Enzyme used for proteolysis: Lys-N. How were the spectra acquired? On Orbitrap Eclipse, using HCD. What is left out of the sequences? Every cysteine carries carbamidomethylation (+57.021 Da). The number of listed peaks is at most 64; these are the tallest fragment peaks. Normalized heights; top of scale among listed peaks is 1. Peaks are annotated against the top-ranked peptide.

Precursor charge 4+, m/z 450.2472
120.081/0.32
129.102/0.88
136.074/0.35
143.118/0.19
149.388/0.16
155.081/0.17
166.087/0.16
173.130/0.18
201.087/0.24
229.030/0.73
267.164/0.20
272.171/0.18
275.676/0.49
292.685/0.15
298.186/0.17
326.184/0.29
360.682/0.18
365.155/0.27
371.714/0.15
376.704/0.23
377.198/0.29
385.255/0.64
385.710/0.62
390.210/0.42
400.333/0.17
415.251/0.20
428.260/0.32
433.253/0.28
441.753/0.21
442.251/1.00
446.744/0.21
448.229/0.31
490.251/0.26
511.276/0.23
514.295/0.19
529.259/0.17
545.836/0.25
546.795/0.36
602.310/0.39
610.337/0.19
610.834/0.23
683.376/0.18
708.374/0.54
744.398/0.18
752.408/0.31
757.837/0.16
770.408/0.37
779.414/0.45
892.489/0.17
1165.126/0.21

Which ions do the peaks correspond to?
385.255 is y3 +PRI; 514.295 is y4 +E; 326.184 is y5²⁺ +H; 708.374 is y6 +G; 779.414 is y7 +A; 390.210 is y7²⁺; 892.489 is y8 +I; 511.276 is y9²⁺ +E; 546.795 is y10²⁺ +A; 610.834 is y11²⁺ +Q; 602.310 is y11-NH3²⁺; 377.198 is b3-NH3; 448.229 is b4-NH3

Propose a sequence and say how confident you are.
KHQALQAEIAGHEPRI, probability 99%

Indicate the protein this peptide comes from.
Spectrin alpha chain, non-erythrocytic 1 (SPTAN1, Q13813), residues 825 to 840.